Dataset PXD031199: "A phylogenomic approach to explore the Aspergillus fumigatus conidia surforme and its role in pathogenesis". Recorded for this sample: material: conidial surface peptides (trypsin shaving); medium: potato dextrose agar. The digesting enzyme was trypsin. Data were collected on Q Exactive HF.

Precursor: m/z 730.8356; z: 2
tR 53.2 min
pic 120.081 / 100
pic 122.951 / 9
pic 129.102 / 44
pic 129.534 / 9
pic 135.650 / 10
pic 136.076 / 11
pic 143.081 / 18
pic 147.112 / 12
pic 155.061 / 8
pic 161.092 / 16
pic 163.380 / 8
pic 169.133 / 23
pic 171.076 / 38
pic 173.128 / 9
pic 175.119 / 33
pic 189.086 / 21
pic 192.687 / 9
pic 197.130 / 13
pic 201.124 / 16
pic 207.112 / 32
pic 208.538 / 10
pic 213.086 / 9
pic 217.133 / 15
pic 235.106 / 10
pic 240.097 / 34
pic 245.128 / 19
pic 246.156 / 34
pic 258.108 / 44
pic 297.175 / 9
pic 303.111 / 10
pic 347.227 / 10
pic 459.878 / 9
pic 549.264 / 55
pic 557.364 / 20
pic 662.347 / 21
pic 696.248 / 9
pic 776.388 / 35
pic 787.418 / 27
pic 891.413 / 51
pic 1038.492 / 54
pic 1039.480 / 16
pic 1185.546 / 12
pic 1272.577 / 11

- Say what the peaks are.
  y1 +R 175.119
y2 +A 246.156
y5 +SSE 549.264
y6 +I 662.347
y7 +N 776.388
y8 +D 891.413
y9 +F 1038.492
y10 +F 1185.546
y11 +S 1272.577
b2 +ST 189.086
b2-H2O 171.076
b3-H2O 258.108
a2 161.092
IS-CO internal 173.128
IS internal 201.124
SF-CO internal 207.112
SF internal 235.106
F immonium 120.081

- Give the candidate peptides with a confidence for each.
  STSFFDNISSEAR (confidence 0.99)